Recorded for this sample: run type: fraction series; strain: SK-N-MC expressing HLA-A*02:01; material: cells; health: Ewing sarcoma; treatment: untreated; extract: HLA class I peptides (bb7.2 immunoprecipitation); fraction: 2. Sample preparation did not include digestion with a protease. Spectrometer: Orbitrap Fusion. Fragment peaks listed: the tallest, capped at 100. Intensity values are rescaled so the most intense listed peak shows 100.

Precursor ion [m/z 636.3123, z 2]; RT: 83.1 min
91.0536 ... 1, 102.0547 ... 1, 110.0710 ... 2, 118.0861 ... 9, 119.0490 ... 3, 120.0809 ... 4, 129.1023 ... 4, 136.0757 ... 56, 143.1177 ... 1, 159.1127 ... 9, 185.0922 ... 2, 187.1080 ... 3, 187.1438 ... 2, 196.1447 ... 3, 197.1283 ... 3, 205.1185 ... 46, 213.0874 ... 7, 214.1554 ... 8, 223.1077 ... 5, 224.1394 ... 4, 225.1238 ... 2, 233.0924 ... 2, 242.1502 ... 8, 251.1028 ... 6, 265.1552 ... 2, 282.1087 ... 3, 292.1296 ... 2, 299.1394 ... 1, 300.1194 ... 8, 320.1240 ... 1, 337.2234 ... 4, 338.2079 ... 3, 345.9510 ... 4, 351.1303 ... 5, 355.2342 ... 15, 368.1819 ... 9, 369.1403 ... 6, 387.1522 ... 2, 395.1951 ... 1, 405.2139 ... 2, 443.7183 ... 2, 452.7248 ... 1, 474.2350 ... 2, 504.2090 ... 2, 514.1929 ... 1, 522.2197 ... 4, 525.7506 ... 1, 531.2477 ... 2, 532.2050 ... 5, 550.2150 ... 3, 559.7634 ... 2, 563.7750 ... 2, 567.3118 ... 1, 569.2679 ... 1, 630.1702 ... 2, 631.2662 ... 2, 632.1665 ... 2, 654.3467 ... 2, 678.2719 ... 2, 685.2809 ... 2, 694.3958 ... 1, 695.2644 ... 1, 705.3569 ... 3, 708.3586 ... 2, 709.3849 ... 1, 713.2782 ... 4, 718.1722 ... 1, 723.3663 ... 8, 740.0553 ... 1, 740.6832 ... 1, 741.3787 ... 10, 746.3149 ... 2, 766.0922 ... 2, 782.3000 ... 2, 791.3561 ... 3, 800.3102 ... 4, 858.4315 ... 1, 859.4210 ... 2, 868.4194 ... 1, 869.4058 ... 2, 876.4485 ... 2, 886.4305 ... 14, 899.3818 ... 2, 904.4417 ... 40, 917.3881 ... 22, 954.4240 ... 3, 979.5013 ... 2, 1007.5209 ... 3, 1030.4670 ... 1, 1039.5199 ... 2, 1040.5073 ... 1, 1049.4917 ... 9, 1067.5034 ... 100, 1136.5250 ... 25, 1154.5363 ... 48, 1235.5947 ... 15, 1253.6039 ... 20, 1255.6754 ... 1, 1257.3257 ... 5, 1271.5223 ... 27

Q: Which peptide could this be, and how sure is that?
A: QLLPDSSYYSV (0.99)

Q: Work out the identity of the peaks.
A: 118.0861 is y(1), 136.0757 is immonium Y, 185.0922 is int(PD-CO), 187.1080 is y(2)-H2O, 205.1185 is y(2), 213.0874 is int(PD), 214.1554 is a(2), 223.1077 is int(SY-CO), 224.1394 is b(2)-H2O, 225.1238 is b(2)-NH3, 233.0924 is int(SY-H2O), 242.1502 is b(2), 251.1028 is int(SY), 282.1087 is int(PDS-H2O), 300.1194 is int(PDS), 337.2234 is b(3)-H2O, 338.2079 is b(3)-NH3, 355.2342 is b(3), 368.1819 is y(3), 387.1522 is int(PDSS), 531.2477 is y(4), 550.2150 is int(PDSSY), 567.3118 is b(5), 654.3467 is b(6), 713.2782 is int(PDSSYY), 723.3663 is b(7)-H2O, 741.3787 is b(7), 876.4485 is a(8), 886.4305 is b(8)-H2O, 899.3818 is y(8)-H2O, 904.4417 is b(8), 917.3881 is y(8), 1030.4670 is y(9), 1049.4917 is b(9)-H2O, 1067.5034 is b(9), 1136.5250 is b(10)-H2O, 1154.5363 is b(10)

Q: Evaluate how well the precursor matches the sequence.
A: The computed m/z is 636.3113; the error is therefore +1.5 ppm.